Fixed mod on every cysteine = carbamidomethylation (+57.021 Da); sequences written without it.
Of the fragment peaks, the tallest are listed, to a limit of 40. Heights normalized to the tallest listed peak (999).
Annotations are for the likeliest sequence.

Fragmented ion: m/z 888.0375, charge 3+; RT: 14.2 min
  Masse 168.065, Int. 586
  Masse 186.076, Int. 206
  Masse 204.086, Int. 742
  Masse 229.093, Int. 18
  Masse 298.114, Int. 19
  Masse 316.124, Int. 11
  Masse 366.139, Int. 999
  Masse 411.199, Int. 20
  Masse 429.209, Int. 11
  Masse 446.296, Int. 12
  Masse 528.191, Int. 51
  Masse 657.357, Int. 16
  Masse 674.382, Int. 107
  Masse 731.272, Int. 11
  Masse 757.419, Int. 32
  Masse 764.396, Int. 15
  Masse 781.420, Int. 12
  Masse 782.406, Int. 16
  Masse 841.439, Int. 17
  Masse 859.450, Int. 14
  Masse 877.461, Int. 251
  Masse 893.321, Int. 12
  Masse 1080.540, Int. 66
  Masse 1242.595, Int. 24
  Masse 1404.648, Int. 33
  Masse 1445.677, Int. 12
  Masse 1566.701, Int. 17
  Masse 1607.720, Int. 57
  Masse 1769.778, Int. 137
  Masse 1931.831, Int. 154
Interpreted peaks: 446.296 = y4; 229.093 = b3 +GGN; 429.209 = b5 +LS; 411.199 = b5-H2O; 168.065 = HexNAc-2H2O oxonium; 186.076 = HexNAc-H2O oxonium; 204.086 = HexNAc oxonium; 366.139 = HexHexNAc oxonium; 528.191 = Hex2HexNAc oxonium; 674.382 = Y0; 877.461 = Y1; 1080.540 = Y2; 1242.595 = Y3; 1404.648 = Y4; 1566.701 = Y5
Possible peptides:
* GGN(+1987.71)LSVK (0.90)
PTMs: an N-glycan of composition HexNAc5Hex6 on N3; Molecular formula: C104H176N14O65; Calculated mass: 2661.0897 Da; Precursor mass error: +0.4 ppm; Observed mass: 2661.091 Da

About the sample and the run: Digested with trypsin. Fragment ions were generated by HCD.